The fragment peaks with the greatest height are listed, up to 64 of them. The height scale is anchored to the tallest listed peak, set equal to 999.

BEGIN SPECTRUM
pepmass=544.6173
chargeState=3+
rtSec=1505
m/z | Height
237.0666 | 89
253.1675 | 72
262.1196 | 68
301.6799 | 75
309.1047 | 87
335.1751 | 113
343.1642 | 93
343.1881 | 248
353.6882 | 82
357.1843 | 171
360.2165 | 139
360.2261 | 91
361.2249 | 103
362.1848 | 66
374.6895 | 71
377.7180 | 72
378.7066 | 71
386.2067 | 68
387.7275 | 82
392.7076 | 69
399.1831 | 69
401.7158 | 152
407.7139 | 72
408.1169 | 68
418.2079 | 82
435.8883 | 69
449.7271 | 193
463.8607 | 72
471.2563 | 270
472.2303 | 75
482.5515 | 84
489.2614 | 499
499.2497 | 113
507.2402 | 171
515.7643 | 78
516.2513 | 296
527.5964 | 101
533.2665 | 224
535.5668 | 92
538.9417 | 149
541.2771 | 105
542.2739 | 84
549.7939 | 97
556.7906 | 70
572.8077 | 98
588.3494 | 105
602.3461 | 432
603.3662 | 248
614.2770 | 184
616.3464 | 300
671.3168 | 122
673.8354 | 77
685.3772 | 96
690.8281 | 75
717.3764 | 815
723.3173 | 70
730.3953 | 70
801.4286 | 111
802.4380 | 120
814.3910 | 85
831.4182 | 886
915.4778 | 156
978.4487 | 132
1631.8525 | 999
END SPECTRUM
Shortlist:
* KMKDLNANDLEAAAK, 50%
* KMKDLNANDIEAAAK, 50%
I/L variants: identical fragment masses.
Assigned peaks (top candidate):
- y_6++, 301.6799
- b_6-NH3++, 357.1843
- y_4, 360.2261
- b_7-NH3++, 392.7076
- b_8-NH3++, 449.7271
- y_5-H2O, 471.2563
- y_5, 489.2614
- b_9-NH3++, 507.2402
- precursor-NH3+++, 538.9417
- y_11-NH3++, 556.7906
- a_5, 588.3494
- y_6, 602.3461
- b_5, 616.3464
- y_7, 717.3764
- b_6, 730.3953
- b_7, 801.4286
- y_8-NH3, 814.3910
- y_8, 831.4182
- b_8, 915.4778

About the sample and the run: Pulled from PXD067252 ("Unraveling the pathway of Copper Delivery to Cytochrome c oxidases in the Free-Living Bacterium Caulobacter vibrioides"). Organism of origin: Caulobacter vibrioides NA1000. Sample conditions: strain: NA1000; material: whole cells. Digestion enzyme: trypsin. Instrument: timsTOF Pro.